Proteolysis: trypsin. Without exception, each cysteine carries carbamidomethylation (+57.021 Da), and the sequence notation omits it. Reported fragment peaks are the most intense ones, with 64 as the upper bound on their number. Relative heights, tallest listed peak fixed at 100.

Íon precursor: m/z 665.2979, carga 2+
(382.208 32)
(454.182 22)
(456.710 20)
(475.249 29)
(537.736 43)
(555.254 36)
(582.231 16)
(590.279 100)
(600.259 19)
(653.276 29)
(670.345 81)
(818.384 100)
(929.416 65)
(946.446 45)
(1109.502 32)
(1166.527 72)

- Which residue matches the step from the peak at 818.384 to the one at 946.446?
  A gap of 128.062 fits glutamine (Q), residue mass 128.059.

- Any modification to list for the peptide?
  Yes. Reportable: succinylation on K5.

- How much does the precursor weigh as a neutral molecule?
  1328.581 Da [(m/z − 1.00728) × 2].

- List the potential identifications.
  YGYQK(+100.02)DQAEK
Probability: 0.90

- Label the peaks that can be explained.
  y_4 = 475.25; y_5 = 590.28; y_6 = 818.38; y_7 = 946.45; y_8 = 1109.50; y_8(2+) = 555.25; y_9 = 1166.53; y_7-NH3 = 929.42; internal-QK(+100.02)DQ = 600.26